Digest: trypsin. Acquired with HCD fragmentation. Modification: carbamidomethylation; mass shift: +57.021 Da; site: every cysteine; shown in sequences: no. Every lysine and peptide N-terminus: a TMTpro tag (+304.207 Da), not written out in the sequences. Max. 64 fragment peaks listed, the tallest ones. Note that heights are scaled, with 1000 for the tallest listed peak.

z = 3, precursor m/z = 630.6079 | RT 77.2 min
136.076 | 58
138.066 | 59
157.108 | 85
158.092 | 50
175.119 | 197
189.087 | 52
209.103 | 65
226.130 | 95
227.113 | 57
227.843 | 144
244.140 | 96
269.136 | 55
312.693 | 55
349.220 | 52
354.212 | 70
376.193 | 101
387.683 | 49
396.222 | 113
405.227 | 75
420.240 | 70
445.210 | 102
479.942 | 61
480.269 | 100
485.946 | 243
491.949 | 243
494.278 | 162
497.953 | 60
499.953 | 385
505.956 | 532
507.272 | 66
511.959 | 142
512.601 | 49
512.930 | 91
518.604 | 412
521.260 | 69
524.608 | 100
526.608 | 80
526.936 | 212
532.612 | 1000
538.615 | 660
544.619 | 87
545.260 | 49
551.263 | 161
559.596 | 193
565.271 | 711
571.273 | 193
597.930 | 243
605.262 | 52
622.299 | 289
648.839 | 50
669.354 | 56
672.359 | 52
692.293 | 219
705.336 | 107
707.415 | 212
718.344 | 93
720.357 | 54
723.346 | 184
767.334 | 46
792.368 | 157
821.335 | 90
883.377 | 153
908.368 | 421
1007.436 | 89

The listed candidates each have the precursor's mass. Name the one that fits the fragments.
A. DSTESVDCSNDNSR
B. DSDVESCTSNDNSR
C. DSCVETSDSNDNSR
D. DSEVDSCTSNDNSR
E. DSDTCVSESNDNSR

E - DSDTCVSESNDNSR.

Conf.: 0.99
Peak labels: 157.108 is y1-H2O | 158.092 is y1-NH3 | 175.119 is y1 | 244.140 is y2-H2O | 376.193 is y3 | 420.240 is b1 | 507.272 is b2 | 605.262 is y5 | 622.299 is b3 | 692.293 is y6 | 705.336 is b4-H2O | 723.346 is b4 | 821.335 is y7 | 883.377 is b5 | 908.368 is y8 | 1007.436 is y9